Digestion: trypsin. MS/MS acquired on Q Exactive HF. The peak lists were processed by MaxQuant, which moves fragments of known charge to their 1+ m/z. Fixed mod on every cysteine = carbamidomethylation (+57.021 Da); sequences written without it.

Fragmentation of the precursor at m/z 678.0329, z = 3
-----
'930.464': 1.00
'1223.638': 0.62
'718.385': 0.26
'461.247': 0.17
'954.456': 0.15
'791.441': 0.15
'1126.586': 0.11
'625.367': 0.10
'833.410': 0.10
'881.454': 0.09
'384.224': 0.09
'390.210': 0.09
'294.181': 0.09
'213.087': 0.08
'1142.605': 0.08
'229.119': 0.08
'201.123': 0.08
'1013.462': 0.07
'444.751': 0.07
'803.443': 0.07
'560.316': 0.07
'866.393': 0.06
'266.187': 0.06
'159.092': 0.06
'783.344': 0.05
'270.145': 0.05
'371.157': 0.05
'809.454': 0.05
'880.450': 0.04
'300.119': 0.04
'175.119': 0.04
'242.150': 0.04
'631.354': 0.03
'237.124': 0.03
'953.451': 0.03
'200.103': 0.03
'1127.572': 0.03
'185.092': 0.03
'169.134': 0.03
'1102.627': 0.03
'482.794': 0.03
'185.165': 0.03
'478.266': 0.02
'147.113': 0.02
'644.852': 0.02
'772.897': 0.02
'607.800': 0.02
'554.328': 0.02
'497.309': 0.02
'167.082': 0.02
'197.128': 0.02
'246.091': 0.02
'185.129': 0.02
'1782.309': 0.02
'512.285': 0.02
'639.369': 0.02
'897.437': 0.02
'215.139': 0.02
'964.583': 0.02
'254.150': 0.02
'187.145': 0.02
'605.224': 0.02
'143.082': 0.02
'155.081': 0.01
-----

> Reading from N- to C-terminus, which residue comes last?
R, arginine.

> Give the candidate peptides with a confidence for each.
LAAQLGAPSPPVPDSAVASAGR (99%)

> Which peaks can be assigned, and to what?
{"175.119": "y1+ +R", "390.210": "y4+ +SAG", "461.247": "y5+ +A", "560.316": "y6+ +V", "631.354": "y7+ +A", "718.385": "y8+ +S", "833.410": "y9+ +D", "930.464": "y10+ +P", "1126.586": "y12+ +PV", "1223.638": "y13+ +P", "185.129": "b2+ +LA", "384.224": "b4+ +AQ", "497.309": "b5+ +L", "554.328": "b6+ +G", "625.367": "b7+ +A", "809.454": "b9+ +PS", "1102.627": "b12+ +PPV", "880.450": "y19-NH3++", "791.441": "b9-H2O+", "143.082": "int. AA", "167.082": "int. PS-H2O", "169.134": "int. PV-CO", "185.092": "int. PS", "197.128": "int. PV", "200.103": "int. AQ", "213.087": "int. PD", "242.150": "int. QL", "294.181": "int. PPV", "300.119": "int. PDS", "371.157": "int. PDSA", "478.266": "int. PSPPV"}

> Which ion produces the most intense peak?
m/z: 930.464 | Ion: y10+ | Description: the last 10 residues (PDSAVASAGR), charge 1+

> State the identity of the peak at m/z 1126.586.
m/z 1126.586 = y12+; the last 12 residues (PVPDSAVASAGR), charge 1+.

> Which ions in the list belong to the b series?
b2, b4, b5, b6, b7, b9 and b12.

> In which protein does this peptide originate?
tRNA endonuclease ANKZF1 (Ankzf1, Q80UU1), residues 688 to 709.